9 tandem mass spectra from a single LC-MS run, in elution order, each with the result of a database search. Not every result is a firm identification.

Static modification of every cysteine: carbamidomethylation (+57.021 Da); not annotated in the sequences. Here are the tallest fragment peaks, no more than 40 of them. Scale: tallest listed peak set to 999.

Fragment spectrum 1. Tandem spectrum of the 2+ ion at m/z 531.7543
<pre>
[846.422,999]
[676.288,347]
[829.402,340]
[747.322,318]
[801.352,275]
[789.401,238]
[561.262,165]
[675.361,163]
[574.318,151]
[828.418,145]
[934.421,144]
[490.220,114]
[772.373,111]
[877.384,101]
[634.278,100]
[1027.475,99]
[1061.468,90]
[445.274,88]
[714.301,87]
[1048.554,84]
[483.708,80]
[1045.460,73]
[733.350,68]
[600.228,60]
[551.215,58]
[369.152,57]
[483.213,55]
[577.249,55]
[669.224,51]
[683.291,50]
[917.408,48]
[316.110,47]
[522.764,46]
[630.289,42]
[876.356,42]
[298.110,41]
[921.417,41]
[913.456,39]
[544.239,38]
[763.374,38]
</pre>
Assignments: y4 445.274; y5 +E 574.318; y6 +T 675.361; y7 +N 789.401; y8 +G 846.422; y7-NH3 772.373; y8-H2O 828.418; y8-NH3 829.402; b6-H2O 600.228
Proposed sequence: DTGNTENIAK, probability 99%
Chemical formula: C42H71N13O19
Observed mass: 1061.494 Da

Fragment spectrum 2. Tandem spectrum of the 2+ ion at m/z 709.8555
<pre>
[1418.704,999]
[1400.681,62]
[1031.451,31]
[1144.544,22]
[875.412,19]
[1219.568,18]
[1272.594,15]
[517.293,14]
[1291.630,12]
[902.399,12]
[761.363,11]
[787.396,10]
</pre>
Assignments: y4 517.293; y6 +ED 761.363; y7 +N 875.412; y11 1219.568; b8 787.396; b9 +D 902.399; b10 +E 1031.451; b11 +I 1144.544; b12 +Q 1272.594; precursor 1418.704
Proposed sequence: KASSGLNEDEIQK, probability 90%
Chemical formula: C58H99N17O24
Observed mass: 1417.696 Da

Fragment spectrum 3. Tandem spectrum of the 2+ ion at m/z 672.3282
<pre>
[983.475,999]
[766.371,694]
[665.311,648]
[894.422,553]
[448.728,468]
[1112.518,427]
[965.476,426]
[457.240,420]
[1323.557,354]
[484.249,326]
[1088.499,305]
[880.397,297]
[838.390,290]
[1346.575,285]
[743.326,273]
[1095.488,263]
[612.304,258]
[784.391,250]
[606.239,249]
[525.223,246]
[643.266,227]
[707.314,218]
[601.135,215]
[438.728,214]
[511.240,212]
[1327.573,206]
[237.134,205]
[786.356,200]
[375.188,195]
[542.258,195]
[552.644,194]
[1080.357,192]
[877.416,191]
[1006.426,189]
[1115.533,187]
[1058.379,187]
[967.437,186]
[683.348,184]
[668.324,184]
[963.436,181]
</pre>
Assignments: b5 612.304; b6 +A 683.348; b7 +T 784.391; b9 +QA 983.475; b10 +E 1112.518; y5-H2O 542.258; b7-H2O 766.371; b8-H2O 894.422; b9-H2O 965.476; b10-NH3 1095.488; internal-LQQN 484.249
Proposed sequence: QLQQNATQAEVN, probability 80%
Observed mass: 1342.642 Da

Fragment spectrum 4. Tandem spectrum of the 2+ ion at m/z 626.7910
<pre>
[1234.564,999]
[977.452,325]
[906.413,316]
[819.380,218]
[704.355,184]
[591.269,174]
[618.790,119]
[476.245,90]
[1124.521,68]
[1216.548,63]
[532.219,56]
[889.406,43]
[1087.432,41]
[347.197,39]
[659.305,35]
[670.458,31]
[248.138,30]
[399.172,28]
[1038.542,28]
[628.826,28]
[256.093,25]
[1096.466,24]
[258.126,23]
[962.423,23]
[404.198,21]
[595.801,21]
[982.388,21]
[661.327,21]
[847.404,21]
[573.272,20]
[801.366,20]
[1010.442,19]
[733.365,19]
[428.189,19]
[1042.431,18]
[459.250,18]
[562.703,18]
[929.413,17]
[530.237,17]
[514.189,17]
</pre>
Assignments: y4 476.245; y5 +D 591.269; y6 +L 704.355; y7 +D 819.380; y8 +S 906.413; y9 +A 977.452; y10 +F 1124.521; y7-H2O 801.366; b2-H2O 258.126; a2 248.138
Proposed sequence: QFASDLDEATR, probability 99%
Chemical formula: C52H81N15O21
Observed mass: 1251.567 Da

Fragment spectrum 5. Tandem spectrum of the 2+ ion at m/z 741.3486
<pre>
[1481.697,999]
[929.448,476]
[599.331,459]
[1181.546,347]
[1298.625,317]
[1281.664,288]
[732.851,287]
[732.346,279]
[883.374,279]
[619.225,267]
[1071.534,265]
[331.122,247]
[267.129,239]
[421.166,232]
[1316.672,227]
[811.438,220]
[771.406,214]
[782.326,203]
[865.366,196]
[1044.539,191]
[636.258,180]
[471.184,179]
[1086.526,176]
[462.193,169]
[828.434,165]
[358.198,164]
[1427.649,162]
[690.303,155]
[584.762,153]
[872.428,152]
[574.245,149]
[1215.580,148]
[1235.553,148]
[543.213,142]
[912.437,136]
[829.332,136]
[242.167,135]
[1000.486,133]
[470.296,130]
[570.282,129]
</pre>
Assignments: y2 +TF 267.129; y7 782.326; y8 +T 883.374; b4 470.296; b5 +E 599.331; b7 +TQ 828.434; b11 1215.580; y4-H2O 421.166; y6-H2O 636.258; y8-H2O 865.366; b12-H2O 1298.625; precursor-H2O++ 732.346; precursor-NH3++ 732.851; precursor 1481.697; internal-SQD 331.122
Proposed sequence: LKDLETQSQDGTF, probability 55%
Observed mass: 1480.683 Da

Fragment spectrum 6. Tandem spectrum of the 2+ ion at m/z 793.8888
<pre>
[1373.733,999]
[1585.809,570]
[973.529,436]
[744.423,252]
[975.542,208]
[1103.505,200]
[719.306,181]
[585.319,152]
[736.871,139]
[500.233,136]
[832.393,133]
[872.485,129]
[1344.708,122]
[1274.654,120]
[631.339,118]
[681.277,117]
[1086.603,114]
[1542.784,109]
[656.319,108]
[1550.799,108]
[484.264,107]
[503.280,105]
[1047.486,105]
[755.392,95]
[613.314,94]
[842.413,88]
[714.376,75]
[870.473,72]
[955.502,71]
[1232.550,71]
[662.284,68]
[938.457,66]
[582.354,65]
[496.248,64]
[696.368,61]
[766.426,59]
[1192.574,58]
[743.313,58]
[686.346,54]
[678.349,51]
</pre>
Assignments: y6 662.284; y7 +G 719.306; y8 +L 832.393; y11 +GDV 1103.505; y12 +E 1232.550; b7 656.319; b8 +V 755.392
Proposed sequence: VAALEGDVLGSYQHGA, probability 90%
Chemical formula: C69H107N19O24
Observed mass: 1585.763 Da

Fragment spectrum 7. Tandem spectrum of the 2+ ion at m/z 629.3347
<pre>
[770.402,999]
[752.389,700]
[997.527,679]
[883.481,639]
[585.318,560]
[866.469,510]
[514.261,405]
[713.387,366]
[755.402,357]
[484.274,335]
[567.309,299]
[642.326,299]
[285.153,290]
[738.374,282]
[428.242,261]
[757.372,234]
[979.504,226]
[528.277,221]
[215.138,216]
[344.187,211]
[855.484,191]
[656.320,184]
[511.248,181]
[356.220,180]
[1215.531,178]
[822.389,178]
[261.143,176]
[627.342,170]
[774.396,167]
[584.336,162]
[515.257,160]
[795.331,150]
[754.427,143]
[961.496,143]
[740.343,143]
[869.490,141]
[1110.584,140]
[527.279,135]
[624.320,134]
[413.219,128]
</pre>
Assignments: y2 +IE 261.143; y7 774.396; b3 +EIL 356.220; b4 +Q 484.274; b5 +T 585.318; b6 +Q 713.387; b7 +G 770.402; b8 +L 883.481; b9 +N 997.527; y5-H2O 527.279; y6-NH3 656.320; y7-NH3 757.372; b5-H2O 567.309; b7-H2O 752.389; a2 215.138; a8 855.484; internal-GLN 285.153
Proposed sequence: EILQTQGLNIE, probability 99%
Chemical formula: C54H92N14O20
Observed mass: 1256.655 Da

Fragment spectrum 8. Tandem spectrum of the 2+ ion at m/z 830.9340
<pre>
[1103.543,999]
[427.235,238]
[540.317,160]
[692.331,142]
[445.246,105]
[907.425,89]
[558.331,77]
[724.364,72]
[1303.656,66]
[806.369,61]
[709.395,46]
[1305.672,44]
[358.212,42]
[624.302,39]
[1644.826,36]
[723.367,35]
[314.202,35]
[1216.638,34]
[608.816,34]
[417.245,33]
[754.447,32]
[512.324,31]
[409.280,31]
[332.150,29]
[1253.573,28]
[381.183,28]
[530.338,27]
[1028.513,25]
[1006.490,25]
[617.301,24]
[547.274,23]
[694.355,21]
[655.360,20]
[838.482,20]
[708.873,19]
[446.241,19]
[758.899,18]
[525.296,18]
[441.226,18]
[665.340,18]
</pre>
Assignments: y4 381.183; y7 +PDV 692.331; y8 +N 806.369; y9 +T 907.425; y10 +V 1006.490; y11 +P 1103.543; y12 +L 1216.638; y12++ 608.816; y13 +S 1303.656; y14++ +L 708.873; b3 +MIL 358.212; b4 +S 445.246; b5 +L 558.331; b7 +PV 754.447; b4-H2O 427.235; b5-H2O 540.317; internal-PDVPHA 617.301
Proposed sequence: MILSLPVTNPDVPHAG, probability 99%
Chemical formula: C74H121N19O22S
Observed mass: 1659.853 Da

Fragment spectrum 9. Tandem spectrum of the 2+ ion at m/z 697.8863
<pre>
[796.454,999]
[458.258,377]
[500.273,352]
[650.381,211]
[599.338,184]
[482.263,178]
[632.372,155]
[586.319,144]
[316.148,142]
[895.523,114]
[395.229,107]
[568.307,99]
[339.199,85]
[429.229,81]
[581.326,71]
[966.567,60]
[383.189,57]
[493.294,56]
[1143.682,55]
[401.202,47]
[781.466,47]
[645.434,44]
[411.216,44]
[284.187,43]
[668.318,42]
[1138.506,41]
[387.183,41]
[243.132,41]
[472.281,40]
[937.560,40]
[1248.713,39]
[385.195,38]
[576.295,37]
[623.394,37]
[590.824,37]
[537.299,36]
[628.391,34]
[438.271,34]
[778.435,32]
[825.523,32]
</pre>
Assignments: y4 458.258; y5 +Q 586.319; y7 +PL 796.454; y8 +V 895.523; y9 +A 966.567; b3 +SEV 316.148; b4 +L 429.229; b5 +A 500.273; b6 +V 599.338; b12 1248.713; y2-NH3 243.132; y5-H2O 568.307; y7-H2O 778.435; b4-H2O 411.216; b5-H2O 482.263; b6-H2O 581.326; internal-PLQ 339.199; internal-VPLQ 438.271; internal-PLQPT 537.299; internal-PLQPTL 650.381
Proposed sequence: SEVLAVPLQPTLQ, probability 90%
Chemical formula: C63H107N15O20
Observed mass: 1393.758 Da

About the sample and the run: The digestion used trypsin. MS used: timsTOF Pro.